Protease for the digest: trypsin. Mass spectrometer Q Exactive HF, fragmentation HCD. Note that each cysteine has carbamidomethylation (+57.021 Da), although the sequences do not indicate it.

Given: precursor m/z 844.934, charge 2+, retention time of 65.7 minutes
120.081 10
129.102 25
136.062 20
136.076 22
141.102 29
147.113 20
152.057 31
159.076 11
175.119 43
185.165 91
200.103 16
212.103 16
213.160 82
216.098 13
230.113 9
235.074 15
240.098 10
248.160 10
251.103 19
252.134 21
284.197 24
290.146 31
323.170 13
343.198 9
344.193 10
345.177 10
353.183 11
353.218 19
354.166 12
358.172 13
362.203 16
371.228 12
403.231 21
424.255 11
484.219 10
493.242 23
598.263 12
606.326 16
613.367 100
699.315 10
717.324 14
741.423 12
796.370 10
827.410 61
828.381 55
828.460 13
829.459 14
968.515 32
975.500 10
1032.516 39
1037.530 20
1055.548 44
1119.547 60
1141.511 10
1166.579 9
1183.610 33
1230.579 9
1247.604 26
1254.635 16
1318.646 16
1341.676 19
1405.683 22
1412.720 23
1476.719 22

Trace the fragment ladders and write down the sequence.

The 2+ precursor at m/z 844.934 corresponds to a neutral mass of 1687.853 Da.

y ladder, read from the C-terminal end, beginning with water plus a proton (19.018):
y1 175.119: +156.101 = R
y2 290.146: +115.027 = D
y3 403.231: +113.085 = L/I
y5 613.367: +210.136 = a gap (could be L/I + P, in either order)
y6 741.423: +128.056 = Q
y7 828.460: +87.037 = S
y8 975.500: +147.040 = M(+15.99)
y9 1032.516: +57.016 = G
y10 1119.547: +87.031 = S
y11 1247.604: +128.057 = Q
y12 1318.646: +71.042 = A
y13 1405.683: +87.037 = S
y14 1476.719: +71.036 = A
Beyond the last y ion, up to the whole peptide (MH+): 212.14 = a gap (could be L/I + V, in either order)

b series, N-terminal end first, starting from the mass of a proton (1.007):
b2 213.160: +212.153 = a gap (could be L/I + V, in either order)
b3 284.197: +71.037 = A
b4 371.228: +87.031 = S

Reading, N- to C-terminus: [212.153 Da]ASAQSGM[Oxidation]SQ[210.136 Da]LDR (unresolved stretches are given as masses). Any L could be I.

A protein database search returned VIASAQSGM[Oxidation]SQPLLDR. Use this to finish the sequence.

The gap of 212.153 is VI, calculated 212.152.
The gap of 210.136 is PL, calculated 210.137.
Peptide mass: 1687.856 Da (calculated).

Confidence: 0.99
Identified fragments: y1 = 175.119, y2 = 290.146, y3 = 403.231, y5 = 613.367, y6 = 741.423, y7 = 828.460, y8 = 975.500, y9 = 1032.516, y10 = 1119.547, y11 = 1247.604, y12 = 1318.646, y13 = 1405.683, y14 = 1476.719, b2 = 213.160, b3 = 284.197, b4 = 371.228, y9-CH4SO = 968.515, y10-CH4SO = 1055.548, y11-CH4SO = 1183.610, y11-NH3 = 1230.579, y13-CH4SO = 1341.676, y14-CH4SO = 1412.720, b4-H2O = 353.218, b5-H2O = 424.255, a2 = 185.165, internal-AS = 159.076, internal-AQ = 200.103, internal-ASA-H2O = 212.103, internal-QS = 216.098, internal-ASA = 230.113, internal-M[Oxidation]S = 235.074, internal-IASA = 343.198, internal-ASAQ = 358.172, y7 isotope = 829.459